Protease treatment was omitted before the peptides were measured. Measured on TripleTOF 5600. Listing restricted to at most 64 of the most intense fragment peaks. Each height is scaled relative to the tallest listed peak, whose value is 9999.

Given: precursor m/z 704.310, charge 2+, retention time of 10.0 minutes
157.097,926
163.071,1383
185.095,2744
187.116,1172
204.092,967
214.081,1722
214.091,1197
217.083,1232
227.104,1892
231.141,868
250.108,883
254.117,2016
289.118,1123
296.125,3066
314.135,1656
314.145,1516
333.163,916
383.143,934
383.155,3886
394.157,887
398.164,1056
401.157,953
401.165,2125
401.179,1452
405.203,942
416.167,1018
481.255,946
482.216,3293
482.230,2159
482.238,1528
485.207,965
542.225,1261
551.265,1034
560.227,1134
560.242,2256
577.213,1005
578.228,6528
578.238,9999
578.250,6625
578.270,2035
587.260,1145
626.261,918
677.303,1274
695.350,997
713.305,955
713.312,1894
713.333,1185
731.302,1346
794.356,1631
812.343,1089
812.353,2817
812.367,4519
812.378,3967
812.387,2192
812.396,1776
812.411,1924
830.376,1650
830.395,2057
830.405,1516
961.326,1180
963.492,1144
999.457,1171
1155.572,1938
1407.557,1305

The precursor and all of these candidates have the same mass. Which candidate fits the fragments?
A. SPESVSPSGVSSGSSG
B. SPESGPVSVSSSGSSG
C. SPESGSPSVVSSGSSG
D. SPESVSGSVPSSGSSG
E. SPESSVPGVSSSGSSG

D, namely SPESVSGSVPSSGSSG.

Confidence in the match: very high, 99%
Labelled peaks:
157.097: a2
163.071: y2
185.095: b2
250.108: y3
289.118: y4-H2O
296.125: b3-H2O
314.135: b3
383.155: b4-H2O
394.157: y5
401.165: b4
482.230: b5-H2O
560.227: y7-H2O
578.238: y7
587.260: b6
626.261: b7-H2O
677.303: y8
713.312: b8-H2O
731.302: b8
812.378: b9-H2O
830.395: b9